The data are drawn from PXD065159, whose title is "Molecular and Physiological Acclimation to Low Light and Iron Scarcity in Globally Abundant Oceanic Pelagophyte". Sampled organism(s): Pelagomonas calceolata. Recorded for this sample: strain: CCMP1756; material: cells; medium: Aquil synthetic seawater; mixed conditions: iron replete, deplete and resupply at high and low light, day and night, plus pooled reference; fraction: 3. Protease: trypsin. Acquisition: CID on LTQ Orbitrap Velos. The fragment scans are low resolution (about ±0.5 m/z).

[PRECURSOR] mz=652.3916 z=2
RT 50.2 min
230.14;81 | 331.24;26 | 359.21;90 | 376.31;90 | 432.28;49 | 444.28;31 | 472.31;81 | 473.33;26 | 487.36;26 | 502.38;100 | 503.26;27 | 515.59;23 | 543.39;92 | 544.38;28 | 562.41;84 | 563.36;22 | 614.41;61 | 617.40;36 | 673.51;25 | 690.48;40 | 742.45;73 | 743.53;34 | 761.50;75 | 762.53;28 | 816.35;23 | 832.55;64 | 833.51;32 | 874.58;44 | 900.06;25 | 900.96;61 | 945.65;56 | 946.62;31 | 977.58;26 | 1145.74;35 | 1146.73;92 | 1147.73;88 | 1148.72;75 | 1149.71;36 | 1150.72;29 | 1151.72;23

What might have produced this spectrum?
(+229.16)-ELAAQWK(+229.16) [very strong, 99%]

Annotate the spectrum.
y1 +K(+229.16) (376.31), y2 +W (562.41), y3 +Q (690.48), y4 +A (761.50), y5 +A (832.55), y6 +L (945.65), b1 +(+229.16)-E (359.21), b2 +L (472.31), b3 +A (543.39), b4 +A (614.41), b5 +Q (742.45), y3-17 (673.51), a1 (331.24), a2 (444.28), b2 iso1 (473.33), y2 iso1 (563.36), b5 iso1 (743.53), y4 iso1 (762.53), y5 iso1 (833.51), y6 iso1 (946.62)